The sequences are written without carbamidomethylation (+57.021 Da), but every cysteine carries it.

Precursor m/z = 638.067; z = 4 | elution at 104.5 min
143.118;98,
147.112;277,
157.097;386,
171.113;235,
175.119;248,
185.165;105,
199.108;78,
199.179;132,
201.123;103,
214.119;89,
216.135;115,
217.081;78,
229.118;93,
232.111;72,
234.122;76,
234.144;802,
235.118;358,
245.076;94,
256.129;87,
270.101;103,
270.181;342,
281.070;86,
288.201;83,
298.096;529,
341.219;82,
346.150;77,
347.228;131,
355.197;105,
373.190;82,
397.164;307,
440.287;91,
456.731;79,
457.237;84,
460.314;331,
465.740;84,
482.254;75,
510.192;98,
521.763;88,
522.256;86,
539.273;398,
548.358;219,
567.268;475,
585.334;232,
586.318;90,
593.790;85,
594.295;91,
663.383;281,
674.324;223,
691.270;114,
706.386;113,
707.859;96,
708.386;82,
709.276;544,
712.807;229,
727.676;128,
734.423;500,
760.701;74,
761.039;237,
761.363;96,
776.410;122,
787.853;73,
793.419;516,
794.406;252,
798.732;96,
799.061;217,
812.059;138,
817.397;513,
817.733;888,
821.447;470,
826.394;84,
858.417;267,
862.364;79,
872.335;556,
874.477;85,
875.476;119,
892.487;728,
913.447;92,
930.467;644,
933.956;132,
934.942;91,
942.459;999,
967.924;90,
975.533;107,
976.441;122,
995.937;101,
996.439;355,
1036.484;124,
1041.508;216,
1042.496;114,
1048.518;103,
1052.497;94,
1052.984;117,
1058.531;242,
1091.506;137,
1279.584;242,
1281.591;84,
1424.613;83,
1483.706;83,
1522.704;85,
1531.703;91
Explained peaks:
147.112 → y(1)
157.097 → b(2)
216.135 → y(2)-H2O
234.144 → y(2)
256.129 → PAS internal
270.181 → b(3)
347.228 → y(3)
355.197 → PASV internal
373.190 → b(7)-H2O(2+)
397.164 → VCH internal
456.731 → y(8)-H2O(2+)
457.237 → y(8)-H2O(2+)+i
460.314 → y(4)
465.740 → y(8)(2+)
586.318 → y(10)(2+)
674.324 → y(18)(3+)
706.386 → y(6)
707.859 → y(12)(2+)
727.676 → y(19)(3+)
760.701 → y(20)(3+)
793.419 → y(7)
817.397 → y(22)(3+)
817.733 → y(22)(3+)+i
858.417 → y(15)(2+)
913.447 → y(8)-NH3
930.467 → y(8)
933.956 → y(17)-NH3(2+)
942.459 → y(17)(2+)
1036.484 → b(19)-H2O(2+)
1041.508 → y(9)-NH3
1058.531 → y(9)
Leading candidate: VGLVCHPASVDENLQHSMDLLSK (very high, 99%)
Mods: only the fixed ones | Elemental formula: C108H177N31O36S2 | Theoretical neutral mass: 2548.2414 Da | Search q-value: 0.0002 | From protein: DUF1343 domain-containing protein (B9G79_17535, A0A1Z3NCQ0) | Position in protein: 23-45 | Measured neutral mass: 2548.239 Da | Residues whose order the peaks leave open: P7-A8, S9-D11, E12-N13, M18-D19
Likely also present: HPETDEYM(+15.99)ASADLFLR [z=3] - y(1) 175.119, b(2) 235.118, y(2) 288.201, y(4) 548.358, y(5) 663.383, b(6) 709.276, y(6) 734.423, y(7) 821.447, y(8) 892.487

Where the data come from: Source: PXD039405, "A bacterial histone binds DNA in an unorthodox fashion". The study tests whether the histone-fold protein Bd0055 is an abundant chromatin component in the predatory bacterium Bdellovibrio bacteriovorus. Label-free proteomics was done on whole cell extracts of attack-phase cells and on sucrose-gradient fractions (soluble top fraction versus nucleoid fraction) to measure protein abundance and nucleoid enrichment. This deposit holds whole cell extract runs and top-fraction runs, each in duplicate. Conditions of this sample: organism: Bdellovibrio bacteriovorus; material: cells; extract: whole cell extract; method: Q Exactive, HCD, 120 min gradient. The protease here was trypsin. Fragmentation was done with HCD.